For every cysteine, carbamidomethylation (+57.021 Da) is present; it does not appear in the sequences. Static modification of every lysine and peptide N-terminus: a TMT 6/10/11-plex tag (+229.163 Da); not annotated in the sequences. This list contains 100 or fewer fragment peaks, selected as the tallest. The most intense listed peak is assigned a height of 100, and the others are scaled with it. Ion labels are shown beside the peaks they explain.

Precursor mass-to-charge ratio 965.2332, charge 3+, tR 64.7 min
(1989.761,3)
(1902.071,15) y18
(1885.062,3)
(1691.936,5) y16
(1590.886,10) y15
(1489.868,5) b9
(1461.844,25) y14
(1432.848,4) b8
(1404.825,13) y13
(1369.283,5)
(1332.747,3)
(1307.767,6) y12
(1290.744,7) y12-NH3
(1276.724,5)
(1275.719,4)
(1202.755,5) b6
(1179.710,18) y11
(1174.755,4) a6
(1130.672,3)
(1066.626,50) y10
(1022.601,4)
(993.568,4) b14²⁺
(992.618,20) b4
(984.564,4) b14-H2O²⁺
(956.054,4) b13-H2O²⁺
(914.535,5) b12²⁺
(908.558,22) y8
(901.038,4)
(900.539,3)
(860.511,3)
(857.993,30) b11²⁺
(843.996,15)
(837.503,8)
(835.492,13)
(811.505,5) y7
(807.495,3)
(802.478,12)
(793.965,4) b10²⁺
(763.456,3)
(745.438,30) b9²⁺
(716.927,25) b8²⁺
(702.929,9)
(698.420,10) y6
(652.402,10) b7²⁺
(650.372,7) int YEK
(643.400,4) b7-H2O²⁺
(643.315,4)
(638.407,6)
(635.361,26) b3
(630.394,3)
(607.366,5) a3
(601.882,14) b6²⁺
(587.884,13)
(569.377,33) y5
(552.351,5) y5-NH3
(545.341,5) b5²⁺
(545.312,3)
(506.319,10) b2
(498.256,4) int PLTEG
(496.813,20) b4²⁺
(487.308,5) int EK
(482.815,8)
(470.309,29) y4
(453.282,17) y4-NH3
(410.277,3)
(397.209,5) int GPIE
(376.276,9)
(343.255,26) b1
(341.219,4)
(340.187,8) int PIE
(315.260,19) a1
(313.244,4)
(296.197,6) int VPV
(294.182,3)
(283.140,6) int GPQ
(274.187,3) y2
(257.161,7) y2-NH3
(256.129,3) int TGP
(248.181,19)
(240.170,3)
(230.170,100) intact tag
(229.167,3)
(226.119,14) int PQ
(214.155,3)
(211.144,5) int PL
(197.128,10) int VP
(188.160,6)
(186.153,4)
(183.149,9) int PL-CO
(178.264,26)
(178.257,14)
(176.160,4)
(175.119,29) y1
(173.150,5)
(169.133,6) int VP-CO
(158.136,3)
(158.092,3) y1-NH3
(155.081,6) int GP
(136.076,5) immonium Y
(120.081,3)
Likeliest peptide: IYEKPLTEGPQITGPIEVPVVR, confident, 99%
Modified residues: only the fixed ones
Chemical formula: C128[13C]8H223N29[15N]2O37
Precursor mass error: +1.6 ppm
Precursor neutral mass: 2892.678 Da
Termini: one end was not made by the enzyme

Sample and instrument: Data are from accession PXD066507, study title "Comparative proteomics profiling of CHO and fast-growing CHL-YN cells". The sample was taken from Cricetulus griseus. Sample conditions: tmt channels: CHO-K1-IgG cells, CHL-YN-IgG cells, lung tissue (triplicates); fraction: 12. Protein cleavage by trypsin. Acquisition: HCD on Orbitrap Fusion Lumos.